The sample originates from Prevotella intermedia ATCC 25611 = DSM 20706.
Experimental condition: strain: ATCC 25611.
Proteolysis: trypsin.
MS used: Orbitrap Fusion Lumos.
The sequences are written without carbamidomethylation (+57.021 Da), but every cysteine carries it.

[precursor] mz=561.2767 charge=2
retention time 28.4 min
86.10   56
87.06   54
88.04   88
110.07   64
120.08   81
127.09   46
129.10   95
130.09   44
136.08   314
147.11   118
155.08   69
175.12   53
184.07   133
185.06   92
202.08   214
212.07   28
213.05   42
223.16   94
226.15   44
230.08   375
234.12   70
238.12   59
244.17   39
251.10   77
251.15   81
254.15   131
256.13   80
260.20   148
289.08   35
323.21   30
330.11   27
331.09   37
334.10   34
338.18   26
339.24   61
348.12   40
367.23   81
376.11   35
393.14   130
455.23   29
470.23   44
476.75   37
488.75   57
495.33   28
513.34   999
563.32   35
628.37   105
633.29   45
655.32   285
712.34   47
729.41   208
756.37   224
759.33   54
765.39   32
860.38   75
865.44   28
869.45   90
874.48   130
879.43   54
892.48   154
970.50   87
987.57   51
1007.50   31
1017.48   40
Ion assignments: imm. L/I = 86.10 | a1 = 87.06 | imm. D = 88.04 | internal-PG-CO = 127.09 | y1-H2O = 129.10 | y1-NH3 = 130.09 | imm. Y = 136.08 | y1 = 147.11 | internal-PG = 155.08 | a2 = 202.08 | b2-H2O = 212.07 | b2-NH3 = 213.05 | b2 = 230.08 | internal-PGV = 254.15 | y2 = 260.20 | internal-PGVI = 367.23 | b3-NH3 = 376.11 | b3 = 393.14 | y5 = 513.34 | y6 = 628.37 | y7 = 729.41 | y8 = 892.48 | y9 = 1007.50
ID: NDYTDPGVIK (99%)
Molecular formula: C49H76N12O18; Theoretical neutral mass: 1120.5401 Da; Mass error: -1.1 ppm; Intensity explained: 57%; Precursor neutral mass: 1120.539 Da; Residues whose order the peaks leave open: P6-V8